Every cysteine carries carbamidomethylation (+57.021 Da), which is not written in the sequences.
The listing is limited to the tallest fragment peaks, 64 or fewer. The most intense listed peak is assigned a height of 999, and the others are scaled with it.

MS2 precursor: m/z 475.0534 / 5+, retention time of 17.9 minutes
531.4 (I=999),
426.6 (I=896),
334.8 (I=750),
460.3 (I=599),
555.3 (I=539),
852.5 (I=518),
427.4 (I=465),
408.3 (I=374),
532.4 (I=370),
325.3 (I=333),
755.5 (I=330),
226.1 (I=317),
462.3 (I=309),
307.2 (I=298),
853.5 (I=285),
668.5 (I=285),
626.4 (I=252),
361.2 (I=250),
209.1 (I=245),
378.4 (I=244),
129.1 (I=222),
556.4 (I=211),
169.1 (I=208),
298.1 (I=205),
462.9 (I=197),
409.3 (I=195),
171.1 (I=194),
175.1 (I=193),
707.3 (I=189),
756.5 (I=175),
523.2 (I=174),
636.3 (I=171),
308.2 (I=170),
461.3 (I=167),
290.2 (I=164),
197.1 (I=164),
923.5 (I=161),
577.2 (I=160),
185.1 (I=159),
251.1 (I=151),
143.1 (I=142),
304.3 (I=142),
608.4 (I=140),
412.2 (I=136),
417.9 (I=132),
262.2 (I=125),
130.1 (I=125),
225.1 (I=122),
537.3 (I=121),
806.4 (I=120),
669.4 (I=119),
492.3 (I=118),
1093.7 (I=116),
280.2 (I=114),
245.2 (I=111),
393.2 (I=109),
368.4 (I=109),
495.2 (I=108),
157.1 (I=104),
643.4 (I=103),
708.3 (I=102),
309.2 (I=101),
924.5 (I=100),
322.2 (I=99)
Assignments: 175.1 = y1, 262.2 = y2, 361.2 = y3, 460.3 = y4, 531.4 = y5, 668.5 = y6, 334.8 = y6²⁺, 755.5 = y7, 852.5 = y8, 923.5 = y9, 462.3 = y9²⁺, 1093.7 = y11, 226.1 = b2, 325.3 = b3, 555.3 = b5, 626.4 = b6, 157.1 = y1-H2O, 245.2 = y2-NH3, 307.2 = b3-H2O, 408.3 = b4-H2O, 537.3 = b5-H2O, 608.4 = b6-H2O, 461.3 = y4 iso1, 532.4 = y5 iso1, 556.4 = b5 iso1, 669.4 = y6 iso1, 756.5 = y7 iso1, 853.5 = y8 iso1, 924.5 = y9 iso1
Match: KPVTEAQNCHLAVAPSHAVVSR (very strong, 99%)
PTMs: only the fixed ones
Molecular formula: C101H167N33O31S
Theoretical neutral mass: 2370.2226 Da
Precursor error: +3.4 ppm
Intensity explained: 57%
Bonds covered: 14 of 21
Measured neutral mass: 2370.231 Da
Order taken from the database: K1-P2, T4-E5, Q7-L11, A12-V13

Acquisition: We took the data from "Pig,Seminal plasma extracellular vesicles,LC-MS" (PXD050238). Sample species: Sus scrofa domesticus. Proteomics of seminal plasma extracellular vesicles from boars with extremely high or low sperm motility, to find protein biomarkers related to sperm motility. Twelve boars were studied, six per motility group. Sample conditions: strain: Yorkshire; material: seminal plasma extracellular vesicles; extract: ultracentrifugation-isolated vesicles, urea lysis, FASP trypsin digest. For digestion, trypsin was used. Note that the data were acquired on Orbitrap Fusion with HCD fragmentation. Expect fragment mass errors of up to 0.5 m/z.